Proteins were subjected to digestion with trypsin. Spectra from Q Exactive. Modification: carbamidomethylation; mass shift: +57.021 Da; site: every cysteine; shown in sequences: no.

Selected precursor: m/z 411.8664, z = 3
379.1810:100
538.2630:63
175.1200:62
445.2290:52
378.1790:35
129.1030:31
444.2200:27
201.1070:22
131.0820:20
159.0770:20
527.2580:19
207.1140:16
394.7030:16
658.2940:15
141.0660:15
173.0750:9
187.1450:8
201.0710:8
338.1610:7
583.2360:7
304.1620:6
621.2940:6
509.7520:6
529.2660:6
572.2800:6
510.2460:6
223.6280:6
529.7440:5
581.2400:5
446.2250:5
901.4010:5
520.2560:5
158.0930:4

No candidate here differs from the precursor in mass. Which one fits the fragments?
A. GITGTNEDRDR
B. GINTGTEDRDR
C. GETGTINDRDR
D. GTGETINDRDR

Answer: D

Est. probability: 99%
Ion assignments:
131.08 a2
141.07 b2-18
158.09 y1-17
159.08 b2
175.12 y1
223.63 y3(2+)
338.16 y5(2+)
394.70 y6(2+)
445.23 y7(2+)
509.75 y8(2+)
529.74 y9-17(2+)
538.26 y9(2+)
658.29 y5-17